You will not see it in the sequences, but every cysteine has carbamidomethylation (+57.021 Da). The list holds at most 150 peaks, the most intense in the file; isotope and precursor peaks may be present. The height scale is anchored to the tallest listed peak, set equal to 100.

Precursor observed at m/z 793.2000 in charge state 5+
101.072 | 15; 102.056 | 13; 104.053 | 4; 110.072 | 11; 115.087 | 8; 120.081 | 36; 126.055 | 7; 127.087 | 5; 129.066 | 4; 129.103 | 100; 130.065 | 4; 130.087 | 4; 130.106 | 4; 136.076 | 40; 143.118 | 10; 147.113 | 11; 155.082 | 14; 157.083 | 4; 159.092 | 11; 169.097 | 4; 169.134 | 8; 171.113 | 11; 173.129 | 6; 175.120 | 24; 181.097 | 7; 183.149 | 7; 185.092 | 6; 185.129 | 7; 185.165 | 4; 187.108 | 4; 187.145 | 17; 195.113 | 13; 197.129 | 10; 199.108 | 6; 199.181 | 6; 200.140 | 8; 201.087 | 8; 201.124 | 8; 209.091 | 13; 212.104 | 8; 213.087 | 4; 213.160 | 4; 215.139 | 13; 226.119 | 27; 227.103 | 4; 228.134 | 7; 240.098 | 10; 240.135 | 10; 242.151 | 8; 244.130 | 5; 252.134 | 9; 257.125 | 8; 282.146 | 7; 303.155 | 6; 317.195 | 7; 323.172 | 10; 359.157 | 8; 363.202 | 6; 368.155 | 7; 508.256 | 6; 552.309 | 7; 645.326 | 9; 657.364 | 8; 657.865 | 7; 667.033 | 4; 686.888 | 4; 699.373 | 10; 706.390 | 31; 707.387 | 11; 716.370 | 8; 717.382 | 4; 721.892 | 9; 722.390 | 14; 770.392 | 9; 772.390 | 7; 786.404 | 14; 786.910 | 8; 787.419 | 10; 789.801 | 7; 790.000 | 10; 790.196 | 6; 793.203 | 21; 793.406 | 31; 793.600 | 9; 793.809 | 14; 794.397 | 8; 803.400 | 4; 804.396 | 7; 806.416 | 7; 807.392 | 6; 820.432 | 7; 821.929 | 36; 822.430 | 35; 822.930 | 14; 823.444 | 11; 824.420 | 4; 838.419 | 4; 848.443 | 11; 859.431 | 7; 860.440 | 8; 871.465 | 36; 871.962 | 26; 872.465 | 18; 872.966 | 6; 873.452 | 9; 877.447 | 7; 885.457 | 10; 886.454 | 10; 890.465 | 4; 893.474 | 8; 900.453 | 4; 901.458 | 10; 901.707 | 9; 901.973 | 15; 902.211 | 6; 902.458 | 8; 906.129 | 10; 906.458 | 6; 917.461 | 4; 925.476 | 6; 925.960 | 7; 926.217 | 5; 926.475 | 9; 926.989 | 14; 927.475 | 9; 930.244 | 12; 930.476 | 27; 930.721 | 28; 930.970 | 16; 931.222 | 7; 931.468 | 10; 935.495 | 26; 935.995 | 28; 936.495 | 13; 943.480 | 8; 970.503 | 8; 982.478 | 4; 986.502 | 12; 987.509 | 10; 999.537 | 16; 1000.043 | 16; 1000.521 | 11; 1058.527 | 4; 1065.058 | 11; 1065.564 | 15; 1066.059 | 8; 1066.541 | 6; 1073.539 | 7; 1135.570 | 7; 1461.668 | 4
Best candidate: DKDN[Deamidated]TQRFLQEEAEKMKQVAEEAARLSVAAQEAAR
Conf.: very low, 35%
Competing matches: DKDNTQRFLQ[Deamidated]EEAEKMKQVAEEAARLSVAAQEAAR (very low, 25%); DKDNTQ[Deamidated]RFLQEEAEKMKQVAEEAARLSVAAQEAAR (very low, 25%); DKDNTQRFLQEEAEKMKQVAEEAARLSVAAQEAAR selected as M+1 (very low, 10%)
Source protein: Plectin (PLEC, Q15149)
What each peak is, taking the likeliest candidate:
175.120	y1
317.195	y3
645.326	y6
323.172	y6++
716.370	y7
657.364	y13++
721.892	y14++
786.404	y15++
821.929	y16++
871.465	y17++
935.495	y18++
999.537	y19++
1065.058	y20++
244.130	b2
359.157	b3
885.457	y9-NH3
926.475	y18-H2O++
926.989	y18-NH3++
226.119	b2-H2O
227.103	b2-NH3
789.801	precursor-NH3^5
793.203	precursor^5
242.151	internal-VAA
101.072	immonium Q
102.056	immonium E
104.053	immonium M
120.081	immonium F
657.865	y13++ iso1
722.390	y14++ iso1
786.910	y15++ iso1
787.419	y15++ iso2
790.000	precursor-NH3^5 iso1
790.196	precursor-NH3^5 iso2
793.406	precursor^5 iso1
793.600	precursor^5 iso2
822.430	y16++ iso1
822.930	y16++ iso2
871.962	y17++ iso1
872.465	y17++ iso2
872.966	y17++ iso3
886.454	y9-NH3 iso1
935.995	y18++ iso1
936.495	y18++ iso2
1000.043	y19++ iso1
1065.564	y20++ iso1
1066.059	y20++ iso2

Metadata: Species of origin: Homo sapiens. Conditions of this sample: material: peripheral blood mononuclear cells; treatment: inflammatory stimulation; extract: nuclear proteins; method: Q Exactive LC-MS/MS. Proteins were cut into peptides with trypsin. Fragmentation technique: HCD.